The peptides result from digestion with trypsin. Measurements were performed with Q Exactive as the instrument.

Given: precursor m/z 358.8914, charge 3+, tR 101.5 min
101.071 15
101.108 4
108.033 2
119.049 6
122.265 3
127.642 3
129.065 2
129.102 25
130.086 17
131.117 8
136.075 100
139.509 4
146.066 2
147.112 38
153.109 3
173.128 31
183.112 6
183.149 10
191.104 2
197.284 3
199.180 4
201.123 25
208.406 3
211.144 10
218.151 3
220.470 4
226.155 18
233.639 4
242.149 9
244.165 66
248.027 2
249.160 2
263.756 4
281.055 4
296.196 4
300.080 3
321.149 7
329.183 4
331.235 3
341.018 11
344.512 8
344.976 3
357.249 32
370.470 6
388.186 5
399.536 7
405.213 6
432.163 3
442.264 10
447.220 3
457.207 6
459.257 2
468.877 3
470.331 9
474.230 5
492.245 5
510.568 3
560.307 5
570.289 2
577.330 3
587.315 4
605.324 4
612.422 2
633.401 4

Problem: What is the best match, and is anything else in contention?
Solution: LSLQYILPK
Chance of being right: 0.99

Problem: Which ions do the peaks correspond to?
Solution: y1 at 147.11; y2 at 244.17; y3 at 357.25; y4 at 470.33; y5 at 633.40; b2 at 201.12; b4 at 442.26; b5 at 605.32; y1-H2O at 129.10; y1-NH3 at 130.09; y2-H2O at 226.16; b2-H2O at 183.11; b3-H2O at 296.20; b5-H2O at 587.32; a2 at 173.13; a5 at 577.33; int(LP-CO) at 183.15; int(LP) at 211.14; int(LQ) at 242.15; int(SLQ) at 329.18; int(LQY) at 405.21; int(SLQY) at 492.25; imm. Q at 101.07; imm. K at 101.11; imm. Y at 136.08

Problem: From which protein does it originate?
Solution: Phosphatidylserine decarboxylase proenzyme (psd, P0A8K3, Escherichia coli), residues 7 to 15.